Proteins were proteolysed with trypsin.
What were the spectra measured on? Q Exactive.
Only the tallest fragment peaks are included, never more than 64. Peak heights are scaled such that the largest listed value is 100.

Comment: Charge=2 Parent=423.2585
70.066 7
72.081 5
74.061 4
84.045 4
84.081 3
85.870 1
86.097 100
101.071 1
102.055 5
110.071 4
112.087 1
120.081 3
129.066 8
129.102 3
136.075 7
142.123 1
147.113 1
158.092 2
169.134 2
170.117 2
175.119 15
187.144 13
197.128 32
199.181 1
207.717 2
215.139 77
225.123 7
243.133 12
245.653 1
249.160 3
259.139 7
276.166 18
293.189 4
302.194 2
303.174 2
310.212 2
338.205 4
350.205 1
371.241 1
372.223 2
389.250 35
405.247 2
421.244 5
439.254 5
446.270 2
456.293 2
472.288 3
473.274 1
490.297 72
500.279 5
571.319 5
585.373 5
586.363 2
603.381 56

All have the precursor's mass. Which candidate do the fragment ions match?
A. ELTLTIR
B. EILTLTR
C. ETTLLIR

The peptide is EILTLTR (B). The matched b and y ions number 5 for A, 8 for B and 1 for C.

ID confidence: 99%
Interpreted peaks: 74.061 -> imm. T | 84.045 -> imm. E-H2O | 86.097 -> imm. L/I | 102.055 -> a1 | 112.087 -> imm. R-NH3 | 158.092 -> y1-NH3 | 175.119 -> y1 | 215.139 -> a2 | 225.123 -> b2-H2O | 243.133 -> b2 | 245.653 -> y4^2 | 259.139 -> y2-NH3 | 276.166 -> y2 | 293.189 -> y5-H2O^2 | 302.194 -> y5^2 | 338.205 -> b3-H2O | 371.241 -> y3-H2O | 372.223 -> y3-NH3 | 389.250 -> y3 | 439.254 -> b4-H2O | 472.288 -> y4-H2O | 473.274 -> y4-NH3 | 490.297 -> y4 | 585.373 -> y5-H2O | 603.381 -> y5